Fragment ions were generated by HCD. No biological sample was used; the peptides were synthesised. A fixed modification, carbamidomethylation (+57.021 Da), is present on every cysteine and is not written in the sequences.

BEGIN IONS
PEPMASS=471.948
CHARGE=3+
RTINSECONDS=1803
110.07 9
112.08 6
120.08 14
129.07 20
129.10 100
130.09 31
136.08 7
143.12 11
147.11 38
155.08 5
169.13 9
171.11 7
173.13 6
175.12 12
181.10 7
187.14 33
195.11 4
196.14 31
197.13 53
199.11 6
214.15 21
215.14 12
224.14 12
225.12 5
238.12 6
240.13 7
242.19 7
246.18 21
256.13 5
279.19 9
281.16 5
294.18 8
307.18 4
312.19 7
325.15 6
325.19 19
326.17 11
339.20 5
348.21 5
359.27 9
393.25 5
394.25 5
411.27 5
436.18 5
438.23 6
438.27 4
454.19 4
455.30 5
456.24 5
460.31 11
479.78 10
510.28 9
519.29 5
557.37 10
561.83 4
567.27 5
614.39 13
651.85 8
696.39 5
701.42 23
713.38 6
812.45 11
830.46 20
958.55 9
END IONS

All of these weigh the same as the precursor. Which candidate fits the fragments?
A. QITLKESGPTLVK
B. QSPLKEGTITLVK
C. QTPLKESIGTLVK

Choose A, QITLKESGPTLVK.

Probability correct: 0.99
Annotation: 129.10 (y1-H2O); 130.09 (y1-NH3); 147.11 (y1); 214.15 (a2); 224.14 (b2-H2O); 225.12 (b2-NH3); 238.12 (internal-GPT-H2O); 246.18 (y2); 256.13 (internal-GPT); 279.19 (y5 2+); 294.18 (internal-PTL-H2O); 312.19 (internal-PTL); 325.19 (b3-H2O); 326.17 (b3-NH3); 348.21 (b6-H2O 2+); 359.27 (y3); 438.27 (b4-H2O); 460.31 (y4); 479.78 (y9 2+); 519.29 (b10-H2O 2+); 557.37 (y5); 614.39 (y6); 696.39 (b6-NH3); 701.42 (y7); 812.45 (y8-H2O); 830.46 (y8); 958.55 (y9)